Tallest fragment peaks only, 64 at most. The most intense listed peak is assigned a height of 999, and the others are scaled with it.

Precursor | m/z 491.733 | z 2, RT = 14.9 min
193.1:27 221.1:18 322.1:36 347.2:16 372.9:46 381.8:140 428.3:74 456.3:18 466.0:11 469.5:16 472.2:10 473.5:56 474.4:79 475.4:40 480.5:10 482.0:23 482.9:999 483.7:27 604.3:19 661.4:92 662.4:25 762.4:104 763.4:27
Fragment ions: 347.2 y3 +TAR | 661.4 y6 +GEQ | 762.4 y7 +T | 381.8 y7(2+) | 221.1 b2 +GY | 322.1 b3 +T | 372.9 y7-H2O(2+) | 193.1 a2 | 482.9 parent-H2O(2+) | 662.4 y6+i | 763.4 y7+i
Candidate: GYTGEQTAR, 0.99
PTMs: none
Matched intensity: 80%
Backbone bonds with an ion: 3 of 8
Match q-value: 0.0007

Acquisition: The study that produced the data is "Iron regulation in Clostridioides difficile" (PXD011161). Taxonomy: Clostridioides difficile 050-P50-2011. The peptides result from digestion with trypsin. Spectra were acquired by CID fragmentation; the instrument was LTQ Orbitrap Elite. Low-resolution MS/MS; allow 0.5 m/z on fragment masses.